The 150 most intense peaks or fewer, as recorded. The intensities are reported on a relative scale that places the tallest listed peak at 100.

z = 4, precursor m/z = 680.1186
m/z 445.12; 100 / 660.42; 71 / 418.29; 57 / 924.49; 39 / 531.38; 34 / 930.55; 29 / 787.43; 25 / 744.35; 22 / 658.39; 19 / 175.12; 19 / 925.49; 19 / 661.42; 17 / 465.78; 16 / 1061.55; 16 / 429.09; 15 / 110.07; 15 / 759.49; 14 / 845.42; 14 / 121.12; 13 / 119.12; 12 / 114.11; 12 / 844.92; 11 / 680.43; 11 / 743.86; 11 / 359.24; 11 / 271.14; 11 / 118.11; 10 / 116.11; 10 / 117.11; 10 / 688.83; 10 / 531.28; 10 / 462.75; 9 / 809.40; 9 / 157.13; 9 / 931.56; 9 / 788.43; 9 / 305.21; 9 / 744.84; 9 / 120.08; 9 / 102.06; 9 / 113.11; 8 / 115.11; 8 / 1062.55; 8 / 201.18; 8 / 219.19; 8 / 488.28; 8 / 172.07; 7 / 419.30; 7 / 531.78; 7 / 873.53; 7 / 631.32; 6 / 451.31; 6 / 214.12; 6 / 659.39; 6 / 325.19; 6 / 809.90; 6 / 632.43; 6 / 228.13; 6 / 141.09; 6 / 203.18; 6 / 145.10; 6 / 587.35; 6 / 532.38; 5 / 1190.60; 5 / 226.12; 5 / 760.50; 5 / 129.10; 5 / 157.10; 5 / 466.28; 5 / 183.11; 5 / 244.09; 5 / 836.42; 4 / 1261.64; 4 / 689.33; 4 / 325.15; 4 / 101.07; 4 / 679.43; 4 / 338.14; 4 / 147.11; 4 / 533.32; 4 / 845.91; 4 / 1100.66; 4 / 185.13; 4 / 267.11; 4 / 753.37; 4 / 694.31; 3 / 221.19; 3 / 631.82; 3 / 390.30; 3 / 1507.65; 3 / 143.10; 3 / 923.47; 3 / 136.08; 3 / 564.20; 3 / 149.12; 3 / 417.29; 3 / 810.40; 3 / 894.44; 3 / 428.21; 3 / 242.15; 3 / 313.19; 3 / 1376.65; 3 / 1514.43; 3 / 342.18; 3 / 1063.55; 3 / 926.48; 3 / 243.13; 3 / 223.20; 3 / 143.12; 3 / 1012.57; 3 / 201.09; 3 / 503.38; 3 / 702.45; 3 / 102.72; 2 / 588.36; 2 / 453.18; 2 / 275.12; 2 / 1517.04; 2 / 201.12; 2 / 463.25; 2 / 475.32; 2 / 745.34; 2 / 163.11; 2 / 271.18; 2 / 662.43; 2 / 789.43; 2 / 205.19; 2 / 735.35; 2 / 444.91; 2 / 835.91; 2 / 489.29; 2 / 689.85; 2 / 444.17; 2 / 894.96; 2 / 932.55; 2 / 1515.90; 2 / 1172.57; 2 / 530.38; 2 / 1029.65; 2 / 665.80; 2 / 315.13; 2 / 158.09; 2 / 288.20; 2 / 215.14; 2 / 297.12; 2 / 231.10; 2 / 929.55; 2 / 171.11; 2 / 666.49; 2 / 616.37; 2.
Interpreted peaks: 175.12 (y1); 288.20 (y2); 359.24 (y3); 488.28 (y4); 587.35 (y5); 658.39 (y6); 787.43 (y7); 924.49 (y8); 462.75 (y8^2+); 1061.55 (y9); 531.28 (y9^2+); 1190.60 (y10); 1261.64 (y11); 631.32 (y11^2+); 1376.65 (y12); 688.83 (y12^2+); 809.40 (y14^2+); 844.92 (y15^2+); 418.29 (b1); 531.38 (b2); 660.42 (b3); 759.49 (b4); 873.53 (b5); 930.55 (b6); 1100.66 (b8); 158.09 (y1-NH3); 271.18 (y2-NH3); 1172.57 (y10-H2O); 743.86 (y13-H2O^2+); 744.35 (y13-NH3^2+); 835.91 (y15-H2O^2+); 836.42 (y15-NH3^2+); 503.38 (a2); 632.43 (a3); 129.10 (int GV-CO); 143.12 (int VA-CO); 157.10 (int GV); 157.13 (int AL-CO); 171.11 (int VA); 172.07 (int NG); 185.13 (int AL); 201.09 (int AE); 214.12 (int VN); 215.14 (int LE-CO); 228.13 (int GVA); 242.15 (int LQ); 243.13 (int LE); 244.09 (int QD); 267.11 (int EH); 271.14 (int VNG); 275.12 (int HH); 313.19 (int ALQ); 315.13 (int QDA); 338.14 (int AEH); 342.18 (int NGVA); 428.21 (int ALQD); 444.17 (int QDAE); 453.18 (int DAEH); 101.07 (imm(Q)); 102.06 (imm(E)); 110.07 (imm(H)); 305.21 (tag ion); 113.11 (reporter); 114.11 (reporter); 115.11 (reporter); 116.11 (reporter); 117.11 (reporter); 118.11 (reporter); 119.12 (reporter); 121.12 (reporter); 419.30 (b1 13C); 463.25 (y8^2+ 13C); 489.29 (y4 13C); 531.78 (y9^2+ 13C); 532.38 (b2 13C); 588.36 (y5 13C); 631.82 (y11^2+ 13C); 659.39 (y6 13C); 661.42 (b3 13C); 662.43 (b3 13C2); 689.33 (y12^2+ 13C); 744.84 (y13-NH3^2+ 13C); 745.34 (y13-NH3^2+ 13C2); 760.50 (b4 13C); 788.43 (y7 13C); 789.43 (y7 13C2); 809.90 (y14^2+ 13C); 810.40 (y14^2+ 13C2); 845.42 (y15^2+ 13C); 845.91 (y15^2+ 13C2); 925.49 (y8 13C); 926.48 (y8 13C2); 931.56 (b6 13C); 932.55 (b6 13C2); 1062.55 (y9 13C); 1063.55 (y9 13C2)
Proposed sequence: [iTRAQ8plex]-LLEVNGVALQDAEHHEAVEALR (firm)
Mods: an iTRAQ 8-plex tag on the N-terminus
Calculated monoisotopic mass: 2716.4451 Da
Error: +0.1 ppm
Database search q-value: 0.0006
Order not shown by the fragments: L9-Q10

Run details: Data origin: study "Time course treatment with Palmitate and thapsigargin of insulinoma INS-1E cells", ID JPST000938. The biological material was derived from Rattus rattus. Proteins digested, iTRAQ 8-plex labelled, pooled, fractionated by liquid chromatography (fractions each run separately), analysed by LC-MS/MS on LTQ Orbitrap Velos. Sample details: material: INS-1E insulinoma cells; strain: INS-1E. The digestion used trypsin. Spectra were recorded on LTQ Orbitrap Velos using HCD fragmentation.